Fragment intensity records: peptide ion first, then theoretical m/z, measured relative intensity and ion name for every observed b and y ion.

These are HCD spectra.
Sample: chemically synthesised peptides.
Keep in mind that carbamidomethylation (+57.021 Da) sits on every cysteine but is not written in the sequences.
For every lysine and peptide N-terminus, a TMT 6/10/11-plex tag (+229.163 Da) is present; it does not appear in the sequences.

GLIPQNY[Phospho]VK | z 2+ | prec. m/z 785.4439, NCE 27
m=287.192 h=3 (b1)
m=376.276 h=15 (y1)
m=400.276 h=20 (b2)
m=475.344 h=2 (y2)
m=513.360 h=100 (b3)
m=529.268 h=8 (y6^2)
m=585.810 h=2 (y7^2)
m=718.374 h=2 (y3)
m=738.471 h=3 (b5)
m=832.417 h=4 (y4)
m=852.514 h=1 (b6)
m=1057.528 h=62 (y6)
m=1095.544 h=1 (b7)
m=1170.612 h=5 (y7)
m=1194.612 h=4 (b8)

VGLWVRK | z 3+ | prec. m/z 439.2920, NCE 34
m=266.692 h=6 (y2^2)
m=316.226 h=9 (y3^2)
m=329.239 h=13 (b1)
m=376.276 h=85 (y1)
m=386.260 h=35 (b2)
m=409.266 h=5 (y4^2)
m=465.808 h=4 (y5^2)
m=470.800 h=25 (b6^2)
m=494.319 h=44 (y6^2)
m=499.344 h=100 (b3)
m=532.377 h=1 (y2)
m=685.423 h=37 (b4)
m=784.492 h=7 (b5)
m=817.525 h=1 (y4)
m=987.630 h=2 (y6)

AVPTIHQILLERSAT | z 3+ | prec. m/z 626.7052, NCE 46
m=120.066 h=2 (y1)
m=301.207 h=50 (b1)
m=400.276 h=100 (b2)
m=424.763 h=6 (b6^2)
m=434.236 h=9 (y4)
m=488.793 h=8 (b7^2)
m=497.328 h=5 (b3)
m=545.335 h=1 (b8^2)
m=563.278 h=4 (y5)
m=598.376 h=49 (b4)
m=676.362 h=6 (y6)
m=711.460 h=22 (b5)
m=789.446 h=11 (y7)
m=848.519 h=1 (b6)
m=902.531 h=8 (y8)
m=1030.589 h=5 (y9)
m=1167.648 h=2 (y10)

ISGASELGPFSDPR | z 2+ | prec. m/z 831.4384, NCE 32
m=175.119 h=6 (y1)
m=272.172 h=100 (y2)
m=343.254 h=6 (b1)
m=430.286 h=3 (b2)
m=487.308 h=1 (b3)
m=558.345 h=3 (b4)
m=645.377 h=2 (b5)
m=774.419 h=10 (b6)
m=887.504 h=8 (b7)
m=944.525 h=6 (b8)
m=1188.646 h=1 (b10)
m=1232.591 h=1 (y12)
m=1319.623 h=3 (y13)
m=1390.705 h=33 (b12)

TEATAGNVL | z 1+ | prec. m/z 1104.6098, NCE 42
m=331.218 h=44 (b1)
m=460.260 h=100 (b2)
m=531.298 h=53 (b3)
m=632.345 h=34 (b4)
m=703.382 h=13 (b5)
m=760.404 h=12 (b6)
m=874.447 h=8 (b7)

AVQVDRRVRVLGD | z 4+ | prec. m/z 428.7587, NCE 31
m=134.045 h=7 (y1)
m=191.066 h=4 (y2)
m=301.207 h=13 (b1)
m=324.202 h=100 (y8^3)
m=352.215 h=4 (b7^3)
m=395.567 h=1 (y10^3)
m=437.272 h=2 (b9^3)
m=470.295 h=1 (b10^3)
m=485.799 h=5 (y8^2)
m=526.997 h=4 (b12^3)
m=528.334 h=5 (b3)
m=543.312 h=1 (y9^2)
m=658.388 h=2 (y6)
m=742.430 h=28 (b5)